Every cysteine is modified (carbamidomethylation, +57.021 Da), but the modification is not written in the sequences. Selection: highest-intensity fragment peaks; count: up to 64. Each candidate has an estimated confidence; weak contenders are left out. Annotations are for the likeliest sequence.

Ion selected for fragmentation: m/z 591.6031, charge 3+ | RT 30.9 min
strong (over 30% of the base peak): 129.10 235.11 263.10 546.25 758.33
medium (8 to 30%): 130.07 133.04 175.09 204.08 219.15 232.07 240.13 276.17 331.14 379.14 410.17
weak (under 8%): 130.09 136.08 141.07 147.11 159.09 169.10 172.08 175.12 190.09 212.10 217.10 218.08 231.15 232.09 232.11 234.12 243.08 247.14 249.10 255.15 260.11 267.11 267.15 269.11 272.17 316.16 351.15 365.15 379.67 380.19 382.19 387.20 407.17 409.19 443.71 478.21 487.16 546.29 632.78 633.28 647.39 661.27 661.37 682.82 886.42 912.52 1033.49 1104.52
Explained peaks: 133.04 imm C(cam), 175.12 y1, 204.08 internal CA-28, 219.15 internal FV-28, 232.07 internal CA, 232.11 internal VC-28, 235.11 a2, 247.14 internal FV, 255.15 y2-17, 260.11 internal VC, 263.10 b2, 272.17 y2, 276.17 internal FK, 331.14 y6^2, 379.14 internal CAF, 379.67 y7^2, 407.17 internal FVC, 410.17 b3, 443.71 y8^2, 478.21 internal FVCA, 487.16 internal PDGGC, 546.25 y5, 632.78 y11^2, 633.28 y11^2 iso1, 661.27 y6, 758.33 y7, 886.42 y8, 1033.49 y9, 1104.52 y10
Putative peptide: N[Deamidated]FFVCAFKPDGGCPR - 0.98
Chemical formula: C79H113N21O22S2 | Matched intensity: 68% | Bond coverage: 11 of 14 | Neutral mass: 1771.787 Da | Residues whose order the peaks leave open: N1-F2, G11-C13

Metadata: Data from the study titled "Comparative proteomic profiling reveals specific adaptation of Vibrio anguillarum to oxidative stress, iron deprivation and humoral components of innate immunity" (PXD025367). Peptides were generated by digestion with trypsin. Run on Q Exactive, fragmented with HCD.